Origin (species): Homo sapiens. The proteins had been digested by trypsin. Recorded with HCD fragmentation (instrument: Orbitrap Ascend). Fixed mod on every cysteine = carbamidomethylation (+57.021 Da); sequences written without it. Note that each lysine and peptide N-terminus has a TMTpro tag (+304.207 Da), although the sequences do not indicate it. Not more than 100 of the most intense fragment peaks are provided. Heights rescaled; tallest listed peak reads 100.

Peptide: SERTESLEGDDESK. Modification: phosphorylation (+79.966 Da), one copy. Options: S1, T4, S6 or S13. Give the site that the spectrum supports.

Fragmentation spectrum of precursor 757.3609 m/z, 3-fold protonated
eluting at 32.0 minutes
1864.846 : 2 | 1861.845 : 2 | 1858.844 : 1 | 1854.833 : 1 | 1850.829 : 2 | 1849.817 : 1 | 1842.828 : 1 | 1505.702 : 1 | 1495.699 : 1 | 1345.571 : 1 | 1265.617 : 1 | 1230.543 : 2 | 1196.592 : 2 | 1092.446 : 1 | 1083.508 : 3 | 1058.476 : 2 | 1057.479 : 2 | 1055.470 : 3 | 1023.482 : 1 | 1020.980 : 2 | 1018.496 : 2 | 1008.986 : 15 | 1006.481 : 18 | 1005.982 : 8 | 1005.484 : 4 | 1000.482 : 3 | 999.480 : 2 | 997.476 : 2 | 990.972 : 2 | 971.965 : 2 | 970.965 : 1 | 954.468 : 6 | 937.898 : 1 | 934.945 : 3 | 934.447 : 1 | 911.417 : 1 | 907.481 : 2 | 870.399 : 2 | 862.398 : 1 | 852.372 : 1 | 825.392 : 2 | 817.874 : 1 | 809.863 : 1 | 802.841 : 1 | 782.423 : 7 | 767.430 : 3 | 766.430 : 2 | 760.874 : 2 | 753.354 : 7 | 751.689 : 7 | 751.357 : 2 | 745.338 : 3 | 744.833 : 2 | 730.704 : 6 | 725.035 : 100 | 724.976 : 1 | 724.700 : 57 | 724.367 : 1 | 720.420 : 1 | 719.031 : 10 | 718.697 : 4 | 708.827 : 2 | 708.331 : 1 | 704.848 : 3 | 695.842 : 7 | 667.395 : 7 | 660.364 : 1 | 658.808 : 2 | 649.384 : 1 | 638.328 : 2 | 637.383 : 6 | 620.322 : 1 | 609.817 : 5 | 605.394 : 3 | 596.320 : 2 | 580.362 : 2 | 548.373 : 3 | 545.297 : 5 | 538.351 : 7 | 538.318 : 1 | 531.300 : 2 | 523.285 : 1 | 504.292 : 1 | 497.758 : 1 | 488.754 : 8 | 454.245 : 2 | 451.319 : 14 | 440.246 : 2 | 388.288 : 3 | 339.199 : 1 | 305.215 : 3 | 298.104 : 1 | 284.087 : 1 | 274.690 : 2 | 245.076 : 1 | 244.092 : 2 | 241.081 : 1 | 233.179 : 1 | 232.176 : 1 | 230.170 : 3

The residue carrying it is S6: SERTES[+79.9663]LEGDDESK. The evidence from b(5)²⁺ at 454.245 and b(5) at 907.481 fits S6 and not T4. Take b(3)²⁺ at 339.199, b(5)²⁺ at 454.245 and b(5) at 907.481: this evidence fits S6 and not S1. S6, not S13, is consistent with y(2) at 538.351, y(3) at 667.395 and y(4) at 782.423.

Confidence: 99%
Explained peaks:
| m/z | ion |
|---|---|
| 451.319 | y(1) |
| 538.351 | y(2) |
| 667.395 | y(3) |
| 782.423 | y(4) |
| 954.468 | y(6) |
| 1083.508 | y(7) |
| 1196.592 | y(8) |
| 339.199 | b(3)²⁺ |
| 907.481 | b(5) |
| 454.245 | b(5)²⁺ |
| 658.808 | b(8)²⁺ |
| 744.833 | b(10)²⁺ |
| 649.384 | y(3)-H2O |
| 1265.617 | y(9)-H3PO4 |
| 1345.571 | y(9)-H2O |
| 1495.699 | y(11)-H3PO4 |
| 660.364 | b(3)-NH3 |
| 488.754 | b(6)-H3PO4²⁺ |
| 545.297 | b(7)-H3PO4²⁺ |
| 609.817 | b(8)-H3PO4²⁺ |
| 638.328 | b(9)-H3PO4²⁺ |
| 695.842 | b(10)-H3PO4²⁺ |
| 1505.702 | b(11)-H3PO4 |
| 753.354 | b(11)-H3PO4²⁺ |
| 817.874 | b(12)-H3PO4²⁺ |
| 724.700 | precursor-H3PO4³⁺ |
| 751.357 | precursor-H2O³⁺ |
| 751.689 | precursor-NH3³⁺ |
| 305.215 | tag ion |
| 725.035 | precursor-H3PO4³⁺ 13C |
| 745.338 | b(10)²⁺ 13C |